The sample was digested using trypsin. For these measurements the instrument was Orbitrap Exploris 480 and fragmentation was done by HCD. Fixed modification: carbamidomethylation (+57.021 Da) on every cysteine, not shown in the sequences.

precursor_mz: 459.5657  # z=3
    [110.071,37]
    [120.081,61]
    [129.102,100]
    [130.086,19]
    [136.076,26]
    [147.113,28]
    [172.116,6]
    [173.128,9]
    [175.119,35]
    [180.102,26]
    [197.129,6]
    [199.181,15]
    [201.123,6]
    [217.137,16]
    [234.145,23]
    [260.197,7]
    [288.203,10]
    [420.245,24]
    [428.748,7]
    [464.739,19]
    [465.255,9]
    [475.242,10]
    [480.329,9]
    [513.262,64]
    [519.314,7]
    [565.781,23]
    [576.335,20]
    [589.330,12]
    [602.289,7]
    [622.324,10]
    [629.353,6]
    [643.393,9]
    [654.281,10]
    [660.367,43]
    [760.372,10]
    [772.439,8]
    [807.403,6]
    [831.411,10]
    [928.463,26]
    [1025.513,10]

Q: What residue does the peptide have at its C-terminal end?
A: K, lysine.

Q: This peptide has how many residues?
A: 13 residues in total.

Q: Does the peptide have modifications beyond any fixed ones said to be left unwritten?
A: No, there is none to report.

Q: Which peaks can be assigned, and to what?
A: {"y1": 147.11, "y2": 234.15, "y4": 420.25, "y5": 519.31, "y6": 576.34, "b6": 654.28, "y1-H2O": 129.10, "y1-NH3": 130.09, "y11-NH3++": 565.78, "imm H": 110.07, "imm F": 120.08}

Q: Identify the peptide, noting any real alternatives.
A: TQHTGEFGVSVSK [very high]

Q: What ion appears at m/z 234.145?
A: The signal at m/z 234.145 is annotated y2: the last 2 residues (SK), charge 1+.